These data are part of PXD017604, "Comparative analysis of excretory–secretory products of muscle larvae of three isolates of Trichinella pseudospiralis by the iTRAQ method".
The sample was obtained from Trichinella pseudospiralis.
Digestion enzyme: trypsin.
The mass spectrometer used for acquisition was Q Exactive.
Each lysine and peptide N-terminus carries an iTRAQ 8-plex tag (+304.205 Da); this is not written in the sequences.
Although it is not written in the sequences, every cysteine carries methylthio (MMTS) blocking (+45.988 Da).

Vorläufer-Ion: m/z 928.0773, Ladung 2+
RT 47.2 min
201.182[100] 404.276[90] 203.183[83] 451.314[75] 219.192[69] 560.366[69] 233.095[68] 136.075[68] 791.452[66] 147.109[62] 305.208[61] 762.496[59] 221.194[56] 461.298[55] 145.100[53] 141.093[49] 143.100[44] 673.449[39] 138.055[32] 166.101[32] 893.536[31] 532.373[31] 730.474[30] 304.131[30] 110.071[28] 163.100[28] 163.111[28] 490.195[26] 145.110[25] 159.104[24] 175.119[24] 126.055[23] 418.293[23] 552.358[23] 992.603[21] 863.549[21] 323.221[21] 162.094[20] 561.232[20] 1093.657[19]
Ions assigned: 136.075 -> Imm-Y, 305.208 -> whole tag, 404.276 -> b1, 451.314 -> y1, 461.298 -> b2, 532.373 -> a3, 552.358 -> y2, 560.366 -> b3, 673.449 -> b4, 730.474 -> b5, 762.496 -> y4, 863.549 -> y5, 893.536 -> b6, 992.603 -> b7, 1093.657 -> b8
First choice: VGVIGYVTPLTK (secure, 99%)
Modifications: only the fixed ones
Precursor error: -2.1 ppm
Bond coverage: 10 of 11
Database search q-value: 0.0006
Order not fixed by the main ion series: P9-L10